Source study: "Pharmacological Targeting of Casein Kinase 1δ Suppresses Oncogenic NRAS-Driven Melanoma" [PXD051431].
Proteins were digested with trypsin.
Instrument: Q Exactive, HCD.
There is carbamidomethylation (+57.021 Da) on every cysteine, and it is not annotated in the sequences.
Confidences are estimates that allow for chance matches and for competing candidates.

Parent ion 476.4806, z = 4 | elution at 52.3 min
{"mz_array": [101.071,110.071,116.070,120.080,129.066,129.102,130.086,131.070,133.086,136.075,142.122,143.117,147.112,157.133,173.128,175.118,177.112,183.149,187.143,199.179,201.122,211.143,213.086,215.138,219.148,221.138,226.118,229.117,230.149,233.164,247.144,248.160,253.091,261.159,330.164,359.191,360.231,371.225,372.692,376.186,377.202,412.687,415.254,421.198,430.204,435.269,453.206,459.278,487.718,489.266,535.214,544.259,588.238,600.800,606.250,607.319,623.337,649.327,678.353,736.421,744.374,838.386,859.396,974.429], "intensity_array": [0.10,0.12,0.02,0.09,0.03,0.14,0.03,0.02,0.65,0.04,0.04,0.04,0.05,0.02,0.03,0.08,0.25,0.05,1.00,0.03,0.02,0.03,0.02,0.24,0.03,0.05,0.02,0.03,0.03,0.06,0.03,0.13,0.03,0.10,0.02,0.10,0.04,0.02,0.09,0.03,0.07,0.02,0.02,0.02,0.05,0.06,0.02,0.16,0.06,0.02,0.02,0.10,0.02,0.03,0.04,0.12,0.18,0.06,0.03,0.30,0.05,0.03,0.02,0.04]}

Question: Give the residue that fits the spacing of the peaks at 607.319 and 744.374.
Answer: Taking the difference yields 137.055, in agreement with histidine (H), residue mass 137.059.

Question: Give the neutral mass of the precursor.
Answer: Mass (neutral) 1901.893 Da, computed as (m/z − 1.00728) × 4.

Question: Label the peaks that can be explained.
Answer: 175.12 -> y1, 435.27 -> y3, 607.32 -> y5, 744.37 -> y6, 372.69 -> y6²⁺, 859.40 -> y7, 430.20 -> y7²⁺, 974.43 -> y8, 487.72 -> y8²⁺, 544.26 -> y9²⁺, 600.80 -> y10²⁺, 649.33 -> y11²⁺, 129.07 -> b2, 606.25 -> b6, 421.20 -> y7-H2O²⁺, 588.24 -> b6-H2O, 101.07 -> a2, 376.19 -> DFI internal, 110.07 -> imm H, 120.08 -> imm F

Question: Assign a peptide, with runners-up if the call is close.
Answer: AGSM(ox)KDPLLDDHGDFIR
How sure: 0.99

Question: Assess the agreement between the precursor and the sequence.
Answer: The deviation from the calculated m/z of 476.4808 is -0.5 ppm.

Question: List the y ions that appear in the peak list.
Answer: y1, y3, y5, y6, y7, y8, y9, y10 and y11.

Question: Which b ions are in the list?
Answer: b2 and b6.